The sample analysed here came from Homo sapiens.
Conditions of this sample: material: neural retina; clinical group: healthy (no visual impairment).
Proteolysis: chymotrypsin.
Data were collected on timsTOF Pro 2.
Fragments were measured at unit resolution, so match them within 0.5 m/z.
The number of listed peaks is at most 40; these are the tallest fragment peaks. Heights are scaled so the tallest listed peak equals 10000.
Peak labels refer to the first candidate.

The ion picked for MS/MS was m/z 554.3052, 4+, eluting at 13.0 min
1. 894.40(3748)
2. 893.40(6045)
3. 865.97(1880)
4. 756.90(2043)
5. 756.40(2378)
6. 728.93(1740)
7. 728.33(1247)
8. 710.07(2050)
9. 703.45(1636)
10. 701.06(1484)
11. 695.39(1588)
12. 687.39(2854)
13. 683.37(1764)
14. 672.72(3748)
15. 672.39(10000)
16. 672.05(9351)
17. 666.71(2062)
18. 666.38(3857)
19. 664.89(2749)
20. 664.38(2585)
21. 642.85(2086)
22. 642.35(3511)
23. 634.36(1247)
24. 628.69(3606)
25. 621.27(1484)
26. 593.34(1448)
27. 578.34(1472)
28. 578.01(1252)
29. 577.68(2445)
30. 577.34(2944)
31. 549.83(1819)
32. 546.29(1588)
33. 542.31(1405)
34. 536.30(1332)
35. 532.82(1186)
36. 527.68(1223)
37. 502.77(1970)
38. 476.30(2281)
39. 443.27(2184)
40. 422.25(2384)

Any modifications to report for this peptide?
No, there is none to report.

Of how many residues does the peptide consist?
Number of residues: 21.

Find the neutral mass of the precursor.
A neutral mass of 2213.192 Da follows from (m/z − 1.00728) × 4.

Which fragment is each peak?
476.30 [y4], 703.45 [y6], 664.38 [y13(2+)], 728.33 [y14(2+)], 672.39 [y19(3+)], 642.35 [b13(2+)], 756.40 [b15(2+)]

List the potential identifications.
SLGNIHHKPGGGQVEVKSEKL
Confidence in the match: near certain
Competing matches: n/a

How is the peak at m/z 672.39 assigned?
At m/z 672.39: y19(3+), corresponding to the last 19 residues (GNIHHKPGGGQVEVKSEKL), charge 3+.

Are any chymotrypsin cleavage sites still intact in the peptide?
1 missed, following L2.

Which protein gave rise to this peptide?
Microtubule-associated protein tau (MAPT, P10636), residues 641 to 661.

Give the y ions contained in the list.
y4, y6, y13, y14 and y19.